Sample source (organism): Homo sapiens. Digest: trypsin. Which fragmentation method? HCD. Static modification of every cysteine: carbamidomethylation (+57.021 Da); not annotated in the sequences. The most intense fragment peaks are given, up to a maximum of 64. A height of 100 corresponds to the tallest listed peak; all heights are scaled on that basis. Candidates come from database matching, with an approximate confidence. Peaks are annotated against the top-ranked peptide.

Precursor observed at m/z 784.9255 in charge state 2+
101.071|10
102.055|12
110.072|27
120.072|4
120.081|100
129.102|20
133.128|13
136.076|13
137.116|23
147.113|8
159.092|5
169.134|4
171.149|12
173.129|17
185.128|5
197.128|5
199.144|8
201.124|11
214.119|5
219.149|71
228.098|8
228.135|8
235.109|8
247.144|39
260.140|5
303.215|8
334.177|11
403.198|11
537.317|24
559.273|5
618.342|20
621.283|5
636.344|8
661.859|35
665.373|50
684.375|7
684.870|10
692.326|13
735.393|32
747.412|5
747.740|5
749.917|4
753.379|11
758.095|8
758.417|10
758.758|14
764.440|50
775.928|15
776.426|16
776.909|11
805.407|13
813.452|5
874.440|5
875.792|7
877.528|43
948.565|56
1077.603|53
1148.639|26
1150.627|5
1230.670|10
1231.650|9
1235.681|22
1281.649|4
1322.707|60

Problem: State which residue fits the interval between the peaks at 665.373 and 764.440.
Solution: For a gap of 99.067, the match is valine (V), with residue mass 99.068.

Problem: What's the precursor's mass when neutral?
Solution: It comes to 1567.836 Da, via (m/z − 1.00728) × 2.

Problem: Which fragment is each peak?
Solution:
- 147.113: y1
- 303.215: y2
- 537.317: y4
- 665.373: y5
- 764.440: y6
- 877.528: y7
- 948.565: y8
- 1077.603: y9
- 1148.639: y10
- 1235.681: y11
- 618.342: y11 2+
- 1322.707: y12
- 661.859: y12 2+
- 735.393: y13 2+
- 247.144: b2
- 334.177: b3
- 621.283: b6
- 692.326: b7
- 805.407: b8
- 129.102: y1-H2O
- 747.412: y6-NH3
- 403.198: b4-H2O
- 219.149: a2
- 775.928: precursor-H2O 2+
- 185.128: internal AL
- 228.135: internal VQ
- 235.109: internal FS
- 101.071: imm Q
- 102.055: imm E
- 120.081: imm F
- 776.426: precursor-H2O 2+ iso1

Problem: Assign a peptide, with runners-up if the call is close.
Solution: VFSSAEALVQSFRK [secure]

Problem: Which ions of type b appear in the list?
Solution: b2, b3, b6, b7 and b8.

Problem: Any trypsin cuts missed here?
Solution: missed=1; after R13.

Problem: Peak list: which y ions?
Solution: y1, y2, y4, y5, y6, y7, y8, y9, y10, y11, y12 and y13.